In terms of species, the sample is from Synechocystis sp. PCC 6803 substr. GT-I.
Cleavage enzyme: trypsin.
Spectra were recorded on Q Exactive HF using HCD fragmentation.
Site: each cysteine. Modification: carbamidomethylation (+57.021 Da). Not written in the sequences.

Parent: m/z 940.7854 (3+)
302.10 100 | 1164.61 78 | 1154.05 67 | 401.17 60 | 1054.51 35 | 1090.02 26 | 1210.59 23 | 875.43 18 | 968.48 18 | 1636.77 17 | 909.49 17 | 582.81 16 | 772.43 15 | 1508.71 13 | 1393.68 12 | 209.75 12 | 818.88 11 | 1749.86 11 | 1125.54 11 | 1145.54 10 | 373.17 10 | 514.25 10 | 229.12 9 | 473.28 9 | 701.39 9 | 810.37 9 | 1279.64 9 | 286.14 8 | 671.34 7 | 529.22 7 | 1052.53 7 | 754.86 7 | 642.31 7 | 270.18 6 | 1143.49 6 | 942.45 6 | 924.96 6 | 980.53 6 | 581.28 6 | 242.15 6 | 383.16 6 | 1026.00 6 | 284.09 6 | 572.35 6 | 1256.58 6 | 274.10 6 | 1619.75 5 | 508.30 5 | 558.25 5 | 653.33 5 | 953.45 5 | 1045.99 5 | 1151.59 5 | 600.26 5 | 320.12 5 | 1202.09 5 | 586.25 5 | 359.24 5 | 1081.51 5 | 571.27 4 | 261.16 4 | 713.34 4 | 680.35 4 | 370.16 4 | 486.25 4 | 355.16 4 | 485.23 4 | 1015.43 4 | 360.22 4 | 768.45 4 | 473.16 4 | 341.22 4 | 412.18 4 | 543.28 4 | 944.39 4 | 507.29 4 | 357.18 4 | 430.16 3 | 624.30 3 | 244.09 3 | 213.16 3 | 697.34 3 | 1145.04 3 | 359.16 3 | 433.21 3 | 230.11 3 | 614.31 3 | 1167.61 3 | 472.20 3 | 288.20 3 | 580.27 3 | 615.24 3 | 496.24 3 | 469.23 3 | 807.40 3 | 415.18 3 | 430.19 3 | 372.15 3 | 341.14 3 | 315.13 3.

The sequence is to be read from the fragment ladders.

The precursor at m/z 940.7854 with charge 3+ has a neutral mass of 2819.334 Da.

Stepping through the y ions from the C-terminus, beginning from water plus a proton (19.018):
y2 288.20: +269.18 = maybe L/I + R; order not shown
y3 359.24: +71.04 = A
y4 473.28: +114.04 = N
y5 572.35: +99.07 = V
y6 701.39: +129.04 = E
y7 772.43: +71.04 = A
y8 909.49: +137.06 = H
y9 980.53: +71.04 = A
y11 1164.61: +184.08 = maybe P + S; order not shown
y12 1279.64: +115.03 = D
y13 1393.68: +114.04 = N
y14 1508.71: +115.03 = D
y15 1636.77: +128.06 = Q
y16 1749.86: +113.09 = L/I
What remains between the final y ion and the whole peptide (MH+)? 1070.48 = unidentified residues

b series from the N-terminal end, starting value H+ (1.007):
b(n) 302.10: +301.09 = maybe D + W; order not shown
b(n) 401.17: +99.07 = V
b(n) 514.25: +113.08 = L/I
b(n) 571.27: +57.02 = G
b(n) 642.31: +71.04 = A
b(n) 713.34: +71.03 = A

Joining the ladders at b 713.34 and y 1749.86: 358.15 = unidentified residues

Reading, N- to C-terminus: <301.09>VLGAA<358.15>LQDND<184.08>AHAEVNA<269.18> (unresolved stretches are given as masses). L stands for leucine or isoleucine, which have the same mass.

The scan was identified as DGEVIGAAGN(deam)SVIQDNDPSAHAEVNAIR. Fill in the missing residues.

301.09 = DGE (calculated 301.091)
358.15 = GN(deam)SV (calculated 358.149)
184.08 = PS (calculated 184.085)
269.18 = IR (calculated 269.185)
Total: 2819.332 Da calculated, 2819.334 Da from the precursor.

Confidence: firm
Assignments: int VI 213.16, int EV 229.12, int IQ 242.15, int QD 244.09, int VIG 270.18, a3 274.10, b3-H2O 284.09, int GEV 286.14, y2 288.20, b3 302.10, int AAGN(deam) 315.13, int VIQ 341.22, int IQD 357.18, int GN(deam)SV 359.16, y3 359.24, a4 373.17, b4-H2O 383.16, b4 401.17, int QDND 473.16, y4 473.28, a5 486.25, b5-H2O 496.24, b5 514.25, a6 543.28, b6 571.27, y5 572.35, y11 2+ 582.81, a7 614.31, b7-H2O 624.30, b7 642.31, y13 2+ 697.34, y6 701.39, b8 713.34, y14 2+ 754.86, y7 772.43, y15-NH3 2+ 810.37, y15 2+ 818.88, y16 2+ 875.43, y8 909.49, y17 2+ 924.96, y18 2+ 968.48, y9 980.53, y19 2+ 1026.00, y20-NH3 2+ 1045.99, y20 2+ 1054.51, y21-NH3 2+ 1081.51, y21 2+ 1090.02, y22 2+ 1125.54, y23-H2O 2+ 1145.04, y23-NH3 2+ 1145.54, y23 2+ 1154.05, y11 1164.61, y24-NH3 2+ 1202.09, y24 2+ 1210.59, y12 1279.64, y13 1393.68, y14 1508.71, y15-NH3 1619.75, y15 1636.77, y16 1749.86